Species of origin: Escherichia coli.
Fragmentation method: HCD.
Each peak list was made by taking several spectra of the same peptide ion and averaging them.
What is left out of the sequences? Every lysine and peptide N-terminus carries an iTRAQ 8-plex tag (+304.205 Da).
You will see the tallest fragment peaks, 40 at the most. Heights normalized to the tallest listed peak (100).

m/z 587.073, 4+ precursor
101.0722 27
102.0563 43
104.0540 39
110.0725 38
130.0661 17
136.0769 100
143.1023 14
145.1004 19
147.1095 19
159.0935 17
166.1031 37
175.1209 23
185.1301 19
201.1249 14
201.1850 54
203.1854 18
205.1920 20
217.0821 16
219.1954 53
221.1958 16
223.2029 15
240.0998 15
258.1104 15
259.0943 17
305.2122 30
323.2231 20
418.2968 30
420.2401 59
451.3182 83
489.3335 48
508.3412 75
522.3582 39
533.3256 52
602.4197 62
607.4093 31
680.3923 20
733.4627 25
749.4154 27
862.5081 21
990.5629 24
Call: DIFSLTN[+0.9840]EEVQELAK
Match confidence: probable, 90%
Competing matches: nothing close
Modifications: deamidation on N7
Formula: C90[13C]14H169N23[15N]2O35
Theoretical neutral mass: 2344.2623 Da
Backbone bonds with an ion: 5 of 14
From protein: Phosphoenolpyruvate synthase (ppsA, P23538)
Order taken from the database: S4-L13
Marked peaks:
101.0722 27 imm. Q
102.0563 43 imm. E
104.0540 39 ?
110.0725 38 ?
130.0661 17 ?
136.0769 100 ?
143.1023 14 ?
145.1004 19 ?
147.1095 19 ?
159.0935 17 ?
166.1031 37 ?
175.1209 23 ?
185.1301 19 ?
201.1249 14 ?
201.1850 54 ?
203.1854 18 ?
205.1920 20 ?
217.0821 16 ?
219.1954 53 ?
221.1958 16 ?
223.2029 15 ?
240.0998 15 ?
258.1104 15 ?
259.0943 17 ?
305.2122 30 cleaved tag
323.2231 20 ?
418.2968 30 ?
420.2401 59 b1
451.3182 83 y1
489.3335 48 ?
508.3412 75 ?
522.3582 39 y2
533.3256 52 b2
602.4197 62 ?
607.4093 31 ?
680.3923 20 b3
733.4627 25 ?
749.4154 27 b4-H2O
862.5081 21 ?
990.5629 24 ?